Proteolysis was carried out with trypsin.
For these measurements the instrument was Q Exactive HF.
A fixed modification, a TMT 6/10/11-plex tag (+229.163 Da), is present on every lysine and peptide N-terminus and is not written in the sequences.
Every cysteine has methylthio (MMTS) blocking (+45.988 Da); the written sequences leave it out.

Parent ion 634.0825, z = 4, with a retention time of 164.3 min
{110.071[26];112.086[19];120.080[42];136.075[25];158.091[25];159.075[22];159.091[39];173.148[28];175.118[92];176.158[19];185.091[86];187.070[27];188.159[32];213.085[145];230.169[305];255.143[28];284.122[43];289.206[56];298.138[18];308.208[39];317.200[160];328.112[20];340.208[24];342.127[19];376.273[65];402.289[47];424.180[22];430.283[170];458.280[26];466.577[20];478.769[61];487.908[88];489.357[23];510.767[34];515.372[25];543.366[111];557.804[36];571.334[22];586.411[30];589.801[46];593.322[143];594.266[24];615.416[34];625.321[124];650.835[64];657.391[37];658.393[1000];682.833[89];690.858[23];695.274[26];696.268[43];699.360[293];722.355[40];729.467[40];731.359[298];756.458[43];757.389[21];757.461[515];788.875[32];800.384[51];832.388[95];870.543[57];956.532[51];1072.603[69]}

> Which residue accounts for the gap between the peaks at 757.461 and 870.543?
The spacing of 113.082 matches leucine or isoleucine (L/I), whose residue mass is 113.084.

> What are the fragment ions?
y1 175.12
y3²⁺ 340.21
y6²⁺ 510.77
y8²⁺ 589.80
y9²⁺ 625.32
y10²⁺ 682.83
y11²⁺ 731.36
y11³⁺ 487.91
y12²⁺ 788.88
y13²⁺ 832.39
b1 317.20
b2 430.28
b3 543.37
b4 658.39
b5 757.46
b6 870.54
b8 1072.60
y1-NH3 158.09
y3-CH4SO²⁺ 308.21
y6-CH4SO 956.53
y6-CH4SO²⁺ 478.77
y8-CH4SO²⁺ 557.80
y9-CH4SO²⁺ 593.32
y10-CH4SO²⁺ 650.84
y11-CH4SO²⁺ 699.36
y11-H2O²⁺ 722.36
y13-CH4SO²⁺ 800.38
a1 289.21
a2 402.29
a3 515.37
a5 729.47
int(GT) 159.08
int(DP-CO) 185.09
int(DA) 187.07
int(DP) 213.09
int(PDA) 284.12
int(DPD) 328.11
int(PED) 342.13
R-NH3 immonium 112.09
intact tag 230.17

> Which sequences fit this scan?
SLLDVISDPDAGTPEDKM[+15.9949]R
Posterior probability: 99%

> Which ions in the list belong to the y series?
y1, y3, y6, y8, y9, y10, y11, y12 and y13.

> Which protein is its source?
Sec1 family domain-containing protein 1 (Scfd1, Q8BRF7, Mus musculus), residues 434 to 452 (shared; other genes: 1).